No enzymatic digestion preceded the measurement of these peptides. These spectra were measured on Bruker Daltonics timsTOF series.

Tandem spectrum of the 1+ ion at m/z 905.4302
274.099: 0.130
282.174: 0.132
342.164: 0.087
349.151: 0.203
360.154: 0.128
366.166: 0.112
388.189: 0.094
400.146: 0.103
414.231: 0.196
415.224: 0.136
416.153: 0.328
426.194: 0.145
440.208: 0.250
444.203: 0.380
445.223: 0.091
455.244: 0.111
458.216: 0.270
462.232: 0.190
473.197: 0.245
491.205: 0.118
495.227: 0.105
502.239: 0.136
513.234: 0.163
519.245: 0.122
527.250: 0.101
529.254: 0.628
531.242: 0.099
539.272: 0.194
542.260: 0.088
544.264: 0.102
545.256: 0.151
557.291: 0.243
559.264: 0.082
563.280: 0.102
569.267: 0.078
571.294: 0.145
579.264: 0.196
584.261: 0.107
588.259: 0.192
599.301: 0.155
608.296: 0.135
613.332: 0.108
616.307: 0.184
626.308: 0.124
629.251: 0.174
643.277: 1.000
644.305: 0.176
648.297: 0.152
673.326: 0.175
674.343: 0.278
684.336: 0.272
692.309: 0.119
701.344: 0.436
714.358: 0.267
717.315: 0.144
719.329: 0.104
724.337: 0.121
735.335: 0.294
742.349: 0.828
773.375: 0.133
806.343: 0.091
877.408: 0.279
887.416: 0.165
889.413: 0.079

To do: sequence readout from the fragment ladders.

The precursor m/z of 905.4302 at charge 1+ translates to a neutral mass of 904.423 Da.

With water plus a proton (19.018) as the starting point, the y ladder from the C-terminus reads:
y 349.151: +330.133 = a stretch of undetermined residues
y 462.232: +113.081 = L/I
y 519.245: +57.013 = G
y 648.297: +129.052 = E
y 735.335: +87.038 = S
What remains between the final y ion and the whole peptide (MH+)? 170.10 = a gap that may be A + V, or G + L/I (this step gives no order)

With a proton (1.007) as the starting point, the b ladder from the N-terminus reads:
b 444.203: +443.196 = a stretch of undetermined residues
b 557.291: +113.088 = L/I
b 644.305: +87.014 = S
b 701.344: +57.039 = G
(MH+ - H2O) less the final b ion: 186.08 = W

Sequence with mass gaps: [170.10 Da]SEGLSGW. Each L may be isoleucine.

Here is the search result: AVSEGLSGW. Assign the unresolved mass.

AV weighs 170.106, for the gap of 170.10.
Calculated mass 904.429 Da; observed 904.423 Da.

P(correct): 0.99
Peaks accounted for:
- internal-SEG, 274.099
- y3, 349.151
- b5-H2O, 426.194
- b5, 444.203
- y4, 462.232
- y5, 519.245
- b6-H2O, 539.272
- b6, 557.291
- b7-H2O, 626.308
- b7, 644.305
- y6, 648.297
- b8, 701.344
- y7-H2O, 717.315
- y7, 735.335
- p-H2O, 887.416